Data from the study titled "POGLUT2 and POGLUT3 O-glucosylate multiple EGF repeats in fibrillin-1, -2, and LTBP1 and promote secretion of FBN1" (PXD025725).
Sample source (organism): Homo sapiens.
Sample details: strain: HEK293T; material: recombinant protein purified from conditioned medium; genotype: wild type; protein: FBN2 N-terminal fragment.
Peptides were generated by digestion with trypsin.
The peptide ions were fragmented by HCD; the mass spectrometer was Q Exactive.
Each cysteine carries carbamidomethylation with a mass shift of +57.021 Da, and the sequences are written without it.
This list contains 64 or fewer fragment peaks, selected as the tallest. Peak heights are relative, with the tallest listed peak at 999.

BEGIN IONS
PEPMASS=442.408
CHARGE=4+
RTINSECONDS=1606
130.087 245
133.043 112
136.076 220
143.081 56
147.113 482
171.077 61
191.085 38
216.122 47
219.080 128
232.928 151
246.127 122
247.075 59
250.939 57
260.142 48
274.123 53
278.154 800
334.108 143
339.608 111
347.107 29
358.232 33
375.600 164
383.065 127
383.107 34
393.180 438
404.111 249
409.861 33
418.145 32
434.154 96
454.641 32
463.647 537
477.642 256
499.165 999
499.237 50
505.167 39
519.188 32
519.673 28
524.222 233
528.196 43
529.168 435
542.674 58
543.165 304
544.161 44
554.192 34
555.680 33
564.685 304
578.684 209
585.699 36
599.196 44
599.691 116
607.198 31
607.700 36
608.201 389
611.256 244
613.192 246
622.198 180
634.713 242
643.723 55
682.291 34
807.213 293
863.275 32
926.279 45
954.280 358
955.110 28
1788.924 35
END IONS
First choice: CLCYDGFMASMDMK and a calcium ion in place of two protons (+37.947 Da), position not fixed by the fragments
Reliability: 90%
From protein: Fibrillin-2 (FBN2, P35556) | Species: Homo sapiens | Measured neutral mass: 1765.603 Da
Peak assignments: y1-NH3 130.087, a1 133.043, Imm-Y 136.076, y1 147.113, a2 246.127, y2-H2O 260.142, b2 274.123, y2 278.154, SMD internal 334.108, y3 393.180, b3 434.154, y4 524.222, y10^2 585.699, y5 611.256, y6 682.291, b6 807.213, b7 954.280